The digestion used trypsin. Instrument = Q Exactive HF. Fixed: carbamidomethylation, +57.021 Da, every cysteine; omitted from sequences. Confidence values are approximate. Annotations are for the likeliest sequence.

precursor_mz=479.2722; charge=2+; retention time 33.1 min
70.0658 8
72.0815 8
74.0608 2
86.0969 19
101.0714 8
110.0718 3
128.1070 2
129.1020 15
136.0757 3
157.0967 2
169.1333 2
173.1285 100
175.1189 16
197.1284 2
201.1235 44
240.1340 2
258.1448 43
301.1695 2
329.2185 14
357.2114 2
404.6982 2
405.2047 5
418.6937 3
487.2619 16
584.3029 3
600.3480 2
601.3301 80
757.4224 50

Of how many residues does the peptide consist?
Number of residues: 9.

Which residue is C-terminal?
That is arginine (R).

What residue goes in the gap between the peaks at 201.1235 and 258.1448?
gap=57.0213; residue=glycine (G); residue mass=57.0215

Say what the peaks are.
70.0658 is immonium P, 72.0815 is immonium V, 74.0608 is a1, 129.1020 is int(VG-CO), 157.0967 is int(VG), 169.1333 is int(VP-CO), 173.1285 is a2, 175.1189 is y1, 197.1284 is int(VP), 201.1235 is b2, 240.1340 is b3-H2O, 258.1448 is b3, 301.1695 is y5++, 329.2185 is a4, 357.2114 is b4, 405.2047 is y3, 584.3029 is y5-NH3, 601.3301 is y5, 757.4224 is y7

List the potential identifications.
TVGVPVTER, probability 99%

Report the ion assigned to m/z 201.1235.
The ion b2 gives the peak at m/z 201.1235; it corresponds to the first 2 residues (TV), charge 1+.

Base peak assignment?
That peak, m/z 173.1285, is a2: the first 2 residues (TV), charge 1+, minus CO.

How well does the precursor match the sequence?
Using the theoretical m/z of 479.2718, one obtains an error of +0.8 ppm.

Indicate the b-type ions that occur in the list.
b2, b3 and b4.